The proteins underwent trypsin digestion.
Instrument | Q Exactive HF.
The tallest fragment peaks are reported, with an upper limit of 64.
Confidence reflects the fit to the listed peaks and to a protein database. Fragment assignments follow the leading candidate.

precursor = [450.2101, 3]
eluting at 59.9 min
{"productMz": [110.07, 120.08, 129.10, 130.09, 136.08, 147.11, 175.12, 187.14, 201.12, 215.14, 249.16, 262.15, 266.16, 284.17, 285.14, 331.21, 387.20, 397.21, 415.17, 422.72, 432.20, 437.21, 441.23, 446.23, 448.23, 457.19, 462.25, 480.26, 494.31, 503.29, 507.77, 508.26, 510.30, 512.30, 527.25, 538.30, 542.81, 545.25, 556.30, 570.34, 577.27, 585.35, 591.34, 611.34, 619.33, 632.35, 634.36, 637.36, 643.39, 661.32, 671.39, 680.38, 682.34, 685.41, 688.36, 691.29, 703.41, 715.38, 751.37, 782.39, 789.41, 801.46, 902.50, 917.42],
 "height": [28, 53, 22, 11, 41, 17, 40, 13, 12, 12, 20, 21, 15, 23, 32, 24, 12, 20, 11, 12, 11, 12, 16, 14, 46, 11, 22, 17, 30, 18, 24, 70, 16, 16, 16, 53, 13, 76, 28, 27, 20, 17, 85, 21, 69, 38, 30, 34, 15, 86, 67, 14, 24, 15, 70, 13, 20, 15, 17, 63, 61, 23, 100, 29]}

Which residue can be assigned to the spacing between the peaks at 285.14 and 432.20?
Measured gap 147.06 versus residue mass 147.07: a match to phenylalanine (F).

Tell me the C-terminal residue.
It is lysine (K).

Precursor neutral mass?
With 1.00728 as the proton mass, (m/z − 1.00728) × 3 = 1347.608 Da.

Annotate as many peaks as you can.
mz,ion
147.11,y1
284.17,y2
545.25,y4
917.42,y8
285.14,b2
432.20,b3
691.29,b6
129.10,y1-H2O
130.09,y1-NH3
266.16,y2-H2O
110.07,imm. H
120.08,imm. F

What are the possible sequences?
FHFGDSLC(cam)THK
Certainty: secure

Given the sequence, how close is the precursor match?
Since the calculated m/z is 450.2083, the error works out to +4.0 ppm.